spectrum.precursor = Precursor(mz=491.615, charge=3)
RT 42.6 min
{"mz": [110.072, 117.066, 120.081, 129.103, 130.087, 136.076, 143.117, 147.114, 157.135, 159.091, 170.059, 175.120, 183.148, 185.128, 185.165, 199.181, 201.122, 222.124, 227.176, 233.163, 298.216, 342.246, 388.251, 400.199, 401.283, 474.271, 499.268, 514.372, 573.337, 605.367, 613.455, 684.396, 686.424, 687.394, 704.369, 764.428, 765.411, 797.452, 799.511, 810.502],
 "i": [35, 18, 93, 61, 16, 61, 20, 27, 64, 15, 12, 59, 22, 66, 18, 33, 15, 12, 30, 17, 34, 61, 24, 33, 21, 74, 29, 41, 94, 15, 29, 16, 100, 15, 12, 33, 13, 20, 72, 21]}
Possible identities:
- [Carbamidomethyl]-VWGVPIPVFHHK (40%)
Neutral mass: 1471.823 Da
Explained peaks: 110.072 (immonium H), 120.081 (immonium F), 129.103 (a1), 130.087 (y1-NH3), 147.114 (y1), 159.091 (immonium W), 400.199 (b3), 499.268 (b4), 764.428 (y6)

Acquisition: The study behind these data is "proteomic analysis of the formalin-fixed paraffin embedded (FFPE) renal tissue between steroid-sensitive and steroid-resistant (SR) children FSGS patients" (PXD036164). Organism(s): Homo sapiens. Conditions of this sample: material: kidney biopsy, formalin-fixed paraffin-embedded; clinical group: focal segmental glomerulosclerosis (children). The digestion used trypsin. Instrument and fragmentation method: Q Exactive HF, HCD.